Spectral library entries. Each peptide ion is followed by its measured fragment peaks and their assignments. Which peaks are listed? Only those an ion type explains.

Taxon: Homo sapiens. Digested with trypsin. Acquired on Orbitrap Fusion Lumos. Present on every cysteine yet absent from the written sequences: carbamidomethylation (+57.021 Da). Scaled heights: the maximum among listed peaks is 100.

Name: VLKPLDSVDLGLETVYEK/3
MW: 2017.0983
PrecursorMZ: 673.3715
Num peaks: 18
185.16 33 a2
201.12 19 int TV
213.16 12 b2
276.16 14 y2
326.17 15 int PLD
413.20 11 int PLDS
439.22 45 y3
484.28 12 b9++
538.29 14 y4
627.30 33 int PLDSVD
639.33 37 y5
753.45 25 b7
768.38 69 y6
881.46 31 y7
938.48 100 y8
967.54 66 b9
1137.65 21 b11
1166.59 24 y10
Confidence: 0.99

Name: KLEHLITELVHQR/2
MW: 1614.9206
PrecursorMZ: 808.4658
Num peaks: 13
175.12 26 y1
242.19 20 b2
380.19 16 int LEH
440.24 15 y3
508.29 18 b4
621.37 21 b5
623.35 13 y10++
687.88 19 y11++
734.45 15 b6
882.48 74 y7
995.56 100 y8
1108.64 64 y9
1245.71 27 y10
Confidence: 0.98

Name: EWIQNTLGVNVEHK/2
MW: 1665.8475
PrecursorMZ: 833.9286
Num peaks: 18
242.15 20 int IQ
266.16 26 y2-H2O
284.17 48 y2
288.13 62 a2
298.12 65 b2-H2O
316.13 100 b2
411.20 24 b3-H2O
413.21 20 y3
626.33 42 y5
725.39 19 y6
782.41 81 y7
895.50 70 y8
996.55 47 y9
1093.56 23 y10-NH3
1110.59 87 y10
1221.62 59 y11-NH3
1238.65 41 y11
1351.73 25 y12
Confidence: 0.99

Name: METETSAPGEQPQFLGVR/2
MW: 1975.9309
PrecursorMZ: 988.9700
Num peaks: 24
175.12 4 y1
213.09 3 int ET-H2O
231.10 4 int ET
233.10 3 a2
261.09 8 b2
314.13 3 int TET-H2O
331.21 4 y3
332.14 4 int TET
344.13 4 b3-H2O
362.14 5 b3
412.18 3 int PGEQ
444.29 3 y4
473.17 2 b4-H2O
614.33 4 y11++
732.28 3 b7-H2O
816.47 19 y7
944.53 10 y8
1130.60 5 y10
1210.63 3 y11-NH3
1227.65 100 y11
1298.69 13 y12
1385.72 12 y13
1486.77 7 y14
1615.79 2 y15
Confidence: 0.99

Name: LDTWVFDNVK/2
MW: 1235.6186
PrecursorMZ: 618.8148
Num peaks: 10
120.08 100 immonium F
129.10 32 y1-H2O
147.11 25 y1
159.09 19 immonium W
201.12 14 a2
229.12 27 b2
622.32 51 y5
721.39 76 y6
907.47 21 y7
1008.52 23 y8
Confidence: 0.99